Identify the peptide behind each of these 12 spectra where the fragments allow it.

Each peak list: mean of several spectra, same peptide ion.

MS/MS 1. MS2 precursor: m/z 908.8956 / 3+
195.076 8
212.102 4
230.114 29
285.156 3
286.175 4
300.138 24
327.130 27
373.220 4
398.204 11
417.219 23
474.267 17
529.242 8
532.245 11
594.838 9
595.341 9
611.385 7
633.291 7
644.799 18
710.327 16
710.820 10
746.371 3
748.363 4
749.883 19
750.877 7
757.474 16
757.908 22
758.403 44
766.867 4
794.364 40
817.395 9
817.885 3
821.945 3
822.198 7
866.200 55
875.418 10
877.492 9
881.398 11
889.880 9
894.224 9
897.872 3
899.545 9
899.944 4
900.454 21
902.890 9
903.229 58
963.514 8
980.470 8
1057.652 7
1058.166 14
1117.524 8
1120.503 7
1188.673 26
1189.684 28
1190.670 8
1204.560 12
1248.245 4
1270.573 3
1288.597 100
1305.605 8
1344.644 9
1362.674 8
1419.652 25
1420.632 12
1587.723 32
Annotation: 611.385 -> b5, 899.545 -> b16-NH3++, 902.890 -> precursor-H2O+++, 903.229 -> precursor-NH3+++, 1057.652 -> y20++, 1058.166 -> y20++ isotope, 1248.245 -> y23-NH3++
Best hit: IVIERPAKSIRVTIHTARPGIVIGK [possible, 60%]

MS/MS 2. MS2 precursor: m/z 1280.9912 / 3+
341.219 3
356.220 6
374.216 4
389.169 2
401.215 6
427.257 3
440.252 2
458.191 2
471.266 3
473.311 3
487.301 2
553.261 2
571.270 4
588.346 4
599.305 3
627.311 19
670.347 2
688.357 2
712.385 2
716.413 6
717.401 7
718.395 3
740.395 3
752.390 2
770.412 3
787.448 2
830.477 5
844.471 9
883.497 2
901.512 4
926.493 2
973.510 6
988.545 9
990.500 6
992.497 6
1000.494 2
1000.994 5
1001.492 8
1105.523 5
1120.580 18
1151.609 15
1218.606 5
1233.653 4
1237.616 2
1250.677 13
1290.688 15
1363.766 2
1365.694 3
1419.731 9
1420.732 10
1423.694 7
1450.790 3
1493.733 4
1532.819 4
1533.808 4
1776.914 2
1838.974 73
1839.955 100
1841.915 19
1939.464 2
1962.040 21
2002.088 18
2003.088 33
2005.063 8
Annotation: 473.311 -> y4, 716.413 -> y6, 770.412 -> y7-NH3, 787.448 -> y7, 844.471 -> y8, 973.510 -> y9, 1120.580 -> y10, 1233.653 -> y11, 1290.688 -> y12, 1419.731 -> y13, 1420.732 -> y13 isotope, 1532.819 -> y14, 1533.808 -> y14 isotope
Best hit: INC[+57.0215]NLQRLDGPVTGN[+0.9840]GKIIN[+0.9840]ELEGIFEGAGWNVIK [unlikely, 30%]; else IN[+0.9840]C[+57.0215]NLQRLDGPVTGN[+0.9840]GKIINELEGIFEGAGWNVIK [unlikely, 20%]; else INC[+57.0215]N[+0.9840]LQRLDGPVTGN[+0.9840]GKIINELEGIFEGAGWNVIK [unlikely, 15%]; else IN[+0.9840]C[+57.0215]NLQRLDGPVTGNGKIIN[+0.9840]ELEGIFEGAGWNVIK [unlikely, 15%]

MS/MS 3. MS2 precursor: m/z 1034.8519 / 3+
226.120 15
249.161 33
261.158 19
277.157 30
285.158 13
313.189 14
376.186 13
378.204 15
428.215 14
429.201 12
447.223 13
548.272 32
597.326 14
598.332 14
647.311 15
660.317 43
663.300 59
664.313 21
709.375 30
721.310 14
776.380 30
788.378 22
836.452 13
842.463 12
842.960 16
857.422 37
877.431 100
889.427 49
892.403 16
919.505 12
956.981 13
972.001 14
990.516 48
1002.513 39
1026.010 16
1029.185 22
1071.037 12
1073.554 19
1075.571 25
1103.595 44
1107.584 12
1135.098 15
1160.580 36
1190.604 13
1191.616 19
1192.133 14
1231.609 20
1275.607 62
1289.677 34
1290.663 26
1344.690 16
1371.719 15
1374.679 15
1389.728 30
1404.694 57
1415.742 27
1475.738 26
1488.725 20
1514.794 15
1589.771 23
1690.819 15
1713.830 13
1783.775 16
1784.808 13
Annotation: 429.201 -> b4, 660.317 -> y6, 721.310 -> b6, 788.378 -> y7, 857.422 -> y16++, 889.427 -> y8, 956.981 -> y18++, 972.001 -> b17++, 1002.513 -> y9, 1029.185 -> precursor-NH3+++, 1071.037 -> y20++, 1073.554 -> y10, 1075.571 -> b9, 1107.584 -> b20++, 1135.098 -> y21++, 1160.580 -> y11, 1190.604 -> b10, 1191.616 -> b10 isotope, 1275.607 -> y12, 1290.663 -> b24-NH3++, 1371.719 -> b12-H2O, 1374.679 -> y13, 1389.728 -> b12, 1488.725 -> y14, 1713.830 -> y16
Best hit: IGEEYELKIDKAPQNVDSALTQGPEMAR [confident, 99%]
Molecular formula: C133H216N36O47S | Bond coverage: 16 of 27

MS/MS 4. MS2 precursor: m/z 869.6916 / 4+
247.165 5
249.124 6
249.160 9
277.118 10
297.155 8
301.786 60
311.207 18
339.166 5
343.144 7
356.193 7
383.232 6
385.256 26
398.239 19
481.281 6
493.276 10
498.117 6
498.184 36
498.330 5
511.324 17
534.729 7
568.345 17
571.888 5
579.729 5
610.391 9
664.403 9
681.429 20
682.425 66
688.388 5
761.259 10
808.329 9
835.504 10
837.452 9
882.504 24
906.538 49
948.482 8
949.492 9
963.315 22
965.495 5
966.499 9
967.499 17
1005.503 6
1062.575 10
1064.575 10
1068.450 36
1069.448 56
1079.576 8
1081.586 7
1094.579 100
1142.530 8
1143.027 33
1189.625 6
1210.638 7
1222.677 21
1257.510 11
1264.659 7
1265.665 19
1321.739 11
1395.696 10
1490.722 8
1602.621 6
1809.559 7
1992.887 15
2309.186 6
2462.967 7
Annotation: 297.155 -> internal APGA, 356.193 -> internal NAVA, 383.232 -> internal IATP, 385.256 -> y3, 398.239 -> internal LVNA, 511.324 -> b5, 568.345 -> y5-NH3, 610.391 -> b6, 664.403 -> b7-NH3, 681.429 -> b7, 682.425 -> y6, 835.504 -> b9, 882.504 -> y8, 906.538 -> b10, 1094.579 -> y10, 1143.027 -> y21++, 1222.677 -> y11, 1321.739 -> y12
Best hit: ILVNAVAPGAIATPMN[+0.9840]GMDDSDVKPDAEPSIPLR [probable, 90%]
Molecular formula: C150H247N39O51S2 | Bond coverage: 12 of 33

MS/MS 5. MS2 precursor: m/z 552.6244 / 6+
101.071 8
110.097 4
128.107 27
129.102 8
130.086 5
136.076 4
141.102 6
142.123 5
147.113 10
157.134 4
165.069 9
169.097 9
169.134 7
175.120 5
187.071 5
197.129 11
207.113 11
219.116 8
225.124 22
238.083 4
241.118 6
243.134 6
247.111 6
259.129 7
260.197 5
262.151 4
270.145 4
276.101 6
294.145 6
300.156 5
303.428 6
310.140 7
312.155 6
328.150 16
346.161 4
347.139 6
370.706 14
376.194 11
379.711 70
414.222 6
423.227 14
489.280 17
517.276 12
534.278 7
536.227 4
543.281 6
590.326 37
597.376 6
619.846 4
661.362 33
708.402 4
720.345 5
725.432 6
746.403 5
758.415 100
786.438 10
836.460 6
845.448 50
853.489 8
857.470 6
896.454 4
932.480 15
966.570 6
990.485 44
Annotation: 141.102 -> internal PA-CO, 169.097 -> internal PA, 175.120 -> y1, 262.151 -> y2, 270.145 -> internal PAT, 370.706 -> y7-H2O++, 376.194 -> y3, 379.711 -> y7++, 414.222 -> y8-H2O++, 423.227 -> y8++, 489.280 -> y4, 590.326 -> y5, 661.362 -> y6, 758.415 -> y7, 845.448 -> y8, 932.480 -> y9
Best hit: IITHPNFN[+0.9840]GNTLDNDIMLIKLSSPATLNSR [possible, 60%]; else IITHPNFNGN[+0.9840]TLDNDIMLIKLSSPATLNSR [unlikely, 10%]; else IITHPN[+0.9840]FNGNTLDNDIMLIKLSSPATLNSR [unlikely, 10%]; else IITHPNFNGNTLDN[+0.9840]DIMLIKLSSPATLNSR [unlikely, 10%]

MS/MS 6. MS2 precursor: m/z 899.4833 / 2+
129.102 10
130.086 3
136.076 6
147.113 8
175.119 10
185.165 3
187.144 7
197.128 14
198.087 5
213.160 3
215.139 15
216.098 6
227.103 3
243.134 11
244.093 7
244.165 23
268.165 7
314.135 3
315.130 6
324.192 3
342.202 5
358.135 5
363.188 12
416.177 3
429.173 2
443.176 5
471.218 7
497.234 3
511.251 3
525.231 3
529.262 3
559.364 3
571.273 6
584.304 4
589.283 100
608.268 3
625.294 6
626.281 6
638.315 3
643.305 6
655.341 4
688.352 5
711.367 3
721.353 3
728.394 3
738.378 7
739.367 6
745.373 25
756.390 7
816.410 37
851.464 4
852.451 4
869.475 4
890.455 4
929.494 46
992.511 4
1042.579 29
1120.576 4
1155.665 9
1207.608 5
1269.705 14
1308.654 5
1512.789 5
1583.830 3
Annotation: 129.102 -> y1-H2O, 130.086 -> y1-NH3, 147.113 -> y1, 187.144 -> a2, 197.128 -> b2-H2O, 215.139 -> b2, 216.098 -> internal N[+0.9840]Q-CO, 227.103 -> internal PE, 244.093 -> internal N[+0.9840]Q, 268.165 -> b3-H2O, 314.135 -> internal PES, 315.130 -> internal AN[+0.9840]Q, 358.135 -> internal N[+0.9840]QN, 363.188 -> y3, 416.177 -> internal TAN[+0.9840]Q, 429.173 -> internal AN[+0.9840]QN, 443.176 -> internal PESE, 471.218 -> internal N[+0.9840]QNL, 511.251 -> b5-H2O, 529.262 -> b5, 571.273 -> y5-H2O, 589.283 -> y5, 625.294 -> b6-H2O, 626.281 -> b6-NH3, 643.305 -> b6, 688.352 -> y6, 728.394 -> a7, 738.378 -> b7-H2O, 739.367 -> b7-NH3, 745.373 -> y7, 756.390 -> b7, 816.410 -> y8, 851.464 -> b8-H2O, 852.451 -> b8-NH3, 869.475 -> b8, 929.494 -> y9, 1042.579 -> y10, 1155.665 -> y11, 1269.705 -> y12, 1512.789 -> y14, 1583.830 -> y15
Best hit: ITAN[+0.9840]QNLIIAGVPESEK [confident, 99%]
Molecular formula: C78H132N20O28 | Bond coverage: 12 of 16

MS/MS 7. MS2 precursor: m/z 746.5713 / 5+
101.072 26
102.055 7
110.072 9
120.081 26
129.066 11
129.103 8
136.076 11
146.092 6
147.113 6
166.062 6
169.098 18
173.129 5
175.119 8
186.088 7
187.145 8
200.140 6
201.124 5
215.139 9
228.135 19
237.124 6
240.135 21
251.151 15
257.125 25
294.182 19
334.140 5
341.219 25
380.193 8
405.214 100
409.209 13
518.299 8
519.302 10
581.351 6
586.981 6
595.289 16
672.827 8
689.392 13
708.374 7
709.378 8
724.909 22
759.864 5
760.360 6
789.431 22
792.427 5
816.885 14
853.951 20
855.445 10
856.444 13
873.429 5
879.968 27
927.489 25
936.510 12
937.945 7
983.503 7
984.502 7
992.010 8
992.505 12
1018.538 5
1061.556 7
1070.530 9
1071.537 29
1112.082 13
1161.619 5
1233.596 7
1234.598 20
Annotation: 101.072 -> Imm-Q, 102.055 -> Imm-E, 110.072 -> Imm-H, 120.081 -> Imm-F, 175.119 -> y1, 251.151 -> b2, 380.193 -> b3, 689.392 -> y11++, 724.909 -> y12++, 759.864 -> b13++, 760.360 -> b13++ isotope, 789.431 -> y13++, 792.427 -> b7, 853.951 -> y14++, 927.489 -> y15++, 983.503 -> y16-NH3++, 992.010 -> y16++, 992.505 -> y16++ isotope
Best hit: IHELEGLMMQHAQN[+0.9840]LEFEEAAQIRDQLHQLR [probable, 90%]
Molecular formula: C160H254N48O51S2 | Bond coverage: 11 of 30

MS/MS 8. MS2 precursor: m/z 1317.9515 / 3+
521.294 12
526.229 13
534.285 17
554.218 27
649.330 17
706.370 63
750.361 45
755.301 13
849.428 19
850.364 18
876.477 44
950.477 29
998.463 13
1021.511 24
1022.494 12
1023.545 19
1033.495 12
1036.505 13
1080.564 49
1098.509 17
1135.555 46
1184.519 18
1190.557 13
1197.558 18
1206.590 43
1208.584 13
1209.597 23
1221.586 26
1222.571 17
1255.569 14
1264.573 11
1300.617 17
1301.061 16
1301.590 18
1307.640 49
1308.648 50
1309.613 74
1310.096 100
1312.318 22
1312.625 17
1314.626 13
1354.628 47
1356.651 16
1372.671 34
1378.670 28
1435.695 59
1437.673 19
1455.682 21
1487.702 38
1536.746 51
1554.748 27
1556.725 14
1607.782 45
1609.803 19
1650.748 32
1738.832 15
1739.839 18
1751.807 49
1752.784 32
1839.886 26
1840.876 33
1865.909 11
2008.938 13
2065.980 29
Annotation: 534.285 -> y5, 750.361 -> y7, 849.428 -> y8, 950.477 -> y9, 998.463 -> b20-H2O++, 1021.511 -> y10, 1098.509 -> b22-H2O++, 1135.555 -> y11, 1184.519 -> b11, 1190.557 -> y25-H2O++, 1206.590 -> y12, 1255.569 -> b12, 1307.640 -> y13, 1308.648 -> y13 isotope, 1354.628 -> b13, 1378.670 -> y14, 1435.695 -> y15, 1437.673 -> b14-H2O, 1455.682 -> b14, 1536.746 -> y16, 1554.748 -> b15, 1607.782 -> y17, 1738.832 -> y18, 1739.839 -> y18 isotope, 1839.886 -> y19, 1840.876 -> y37++
Best hit: ITGGDNDGKYYAVTVAN[+0.9840]DGTVTMATGATANATVTDANTTK [confident, 99%]
Molecular formula: C164H263N45O66S | Bond coverage: 20 of 39

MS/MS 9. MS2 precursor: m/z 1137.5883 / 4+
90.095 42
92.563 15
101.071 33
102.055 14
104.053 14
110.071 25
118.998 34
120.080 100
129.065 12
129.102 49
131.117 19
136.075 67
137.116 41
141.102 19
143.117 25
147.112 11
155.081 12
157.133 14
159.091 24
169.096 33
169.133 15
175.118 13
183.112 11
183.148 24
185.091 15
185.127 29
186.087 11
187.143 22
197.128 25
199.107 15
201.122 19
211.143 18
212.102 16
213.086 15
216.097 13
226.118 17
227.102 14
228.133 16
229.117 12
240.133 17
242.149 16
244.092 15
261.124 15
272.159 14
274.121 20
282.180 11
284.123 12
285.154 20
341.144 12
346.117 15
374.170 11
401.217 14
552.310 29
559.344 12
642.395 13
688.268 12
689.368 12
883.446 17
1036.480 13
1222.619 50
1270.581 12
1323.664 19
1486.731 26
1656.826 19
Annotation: 101.071 -> Imm-Q, 102.055 -> Imm-E, 120.080 -> Imm-F, 129.102 -> y1-H2O, 136.075 -> Imm-Y, 147.112 -> y1, 186.087 -> internal GGA, 272.159 -> internal TLG, 274.121 -> b2, 285.154 -> internal NGL, 346.117 -> internal C[+57.0215]GGA, 883.446 -> y7, 1222.619 -> y10, 1323.664 -> y11, 1486.731 -> y12, 1656.826 -> y14
Best hit: IC[+57.0215]GGAENVVKTETQQTFVNGLLGFITLGIYTPLEARVYC[+57.0215]SK [possible, 60%]

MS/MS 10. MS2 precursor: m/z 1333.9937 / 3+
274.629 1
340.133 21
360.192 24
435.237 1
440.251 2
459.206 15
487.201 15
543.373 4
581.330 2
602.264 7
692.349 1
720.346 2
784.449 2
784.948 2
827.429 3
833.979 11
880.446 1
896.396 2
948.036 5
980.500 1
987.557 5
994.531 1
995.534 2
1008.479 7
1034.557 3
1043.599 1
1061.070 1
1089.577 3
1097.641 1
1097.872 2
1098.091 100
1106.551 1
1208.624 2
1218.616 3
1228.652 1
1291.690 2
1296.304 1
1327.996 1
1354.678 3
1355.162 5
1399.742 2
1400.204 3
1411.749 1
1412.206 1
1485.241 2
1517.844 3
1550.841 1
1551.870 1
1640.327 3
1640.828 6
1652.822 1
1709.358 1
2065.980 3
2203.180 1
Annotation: 692.349 -> a6, 720.346 -> b6, 1043.599 -> y9, 1291.690 -> b11, 1296.304 -> y34+++, 1327.996 -> precursor-H2O+++, 1355.162 -> y24++, 1411.749 -> y12-H2O, 1485.241 -> y26++, 1640.828 -> y29++, 1709.358 -> y30++
Best hit: IPAWDHPTLFIPGGN[+0.9840]SPYVSEQYRDDLLAQFPQAR [possible, 60%]

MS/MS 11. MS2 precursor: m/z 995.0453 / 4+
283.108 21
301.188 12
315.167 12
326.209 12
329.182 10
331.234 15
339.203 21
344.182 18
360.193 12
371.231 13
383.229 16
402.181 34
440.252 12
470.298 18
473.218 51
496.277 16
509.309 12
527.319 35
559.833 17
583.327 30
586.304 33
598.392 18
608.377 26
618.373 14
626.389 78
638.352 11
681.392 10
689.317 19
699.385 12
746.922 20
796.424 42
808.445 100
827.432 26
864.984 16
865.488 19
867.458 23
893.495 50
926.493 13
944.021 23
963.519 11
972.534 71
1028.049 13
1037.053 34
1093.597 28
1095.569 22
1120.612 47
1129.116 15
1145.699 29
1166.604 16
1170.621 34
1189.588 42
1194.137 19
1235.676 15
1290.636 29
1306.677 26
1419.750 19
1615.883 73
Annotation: 315.167 -> internal TGVG, 329.182 -> internal GTGI, 331.234 -> y3, 339.203 -> internal PQI, 360.193 -> y7-H2O++, 371.231 -> b4, 440.252 -> internal PQIT, 470.298 -> b5, 496.277 -> internal PVIAD, 509.309 -> b6-H2O, 527.319 -> b6, 598.392 -> a7, 608.377 -> b7-H2O, 626.389 -> b7, 808.445 -> y16++, 864.984 -> y17++, 865.488 -> y17++ isotope, 944.021 -> y19++, 963.519 -> y20-H2O++, 972.534 -> y20++, 1028.049 -> y21-H2O++, 1037.053 -> y21++, 1093.597 -> y22++, 1120.612 -> y11, 1129.116 -> y23++, 1306.677 -> y13, 1419.750 -> y14, 1615.883 -> y16
Best hit: IVTGVGVPQITAVADAVEALEGTGIPVIADGGIRFSGDIAK [probable, 90%]
Molecular formula: C177H294N46O57 | Bond coverage: 15 of 40

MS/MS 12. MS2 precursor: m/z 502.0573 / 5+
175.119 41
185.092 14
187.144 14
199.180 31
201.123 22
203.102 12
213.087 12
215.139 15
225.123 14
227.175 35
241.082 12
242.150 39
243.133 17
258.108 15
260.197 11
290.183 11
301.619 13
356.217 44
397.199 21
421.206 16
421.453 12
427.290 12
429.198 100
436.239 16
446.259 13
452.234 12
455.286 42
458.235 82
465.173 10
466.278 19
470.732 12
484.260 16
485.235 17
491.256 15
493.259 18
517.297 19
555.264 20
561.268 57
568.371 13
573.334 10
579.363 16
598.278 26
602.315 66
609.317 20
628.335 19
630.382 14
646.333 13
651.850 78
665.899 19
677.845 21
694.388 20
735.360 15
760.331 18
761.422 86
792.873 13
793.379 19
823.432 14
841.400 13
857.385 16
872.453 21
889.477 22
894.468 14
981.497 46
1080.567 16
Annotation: 175.119 -> y1, 199.180 -> a2, 227.175 -> b2, 290.183 -> y4++, 356.217 -> b3, 427.290 -> a4, 429.198 -> internal AEDL, 452.234 -> y11+++, 455.286 -> b4, 465.173 -> internal PDN[+0.9840]H, 466.278 -> y3, 491.256 -> y8++, 561.268 -> y14+++, 568.371 -> b5, 579.363 -> y4, 609.317 -> y10++, 677.845 -> y11++, 694.388 -> y5, 735.360 -> y12++, 792.873 -> y13++, 793.379 -> y13++ isotope, 823.432 -> y6, 841.400 -> y14++, 894.468 -> y7, 981.497 -> y8, 1080.567 -> y9
Best hit: ILEVLQEPDN[+0.9840]HHVSAEDLYKR [confident, 99%]
Molecular formula: C110H172N30O37 | Bond coverage: 17 of 20

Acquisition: The sample material stems from Escherichia coli. Fragmentation: HCD.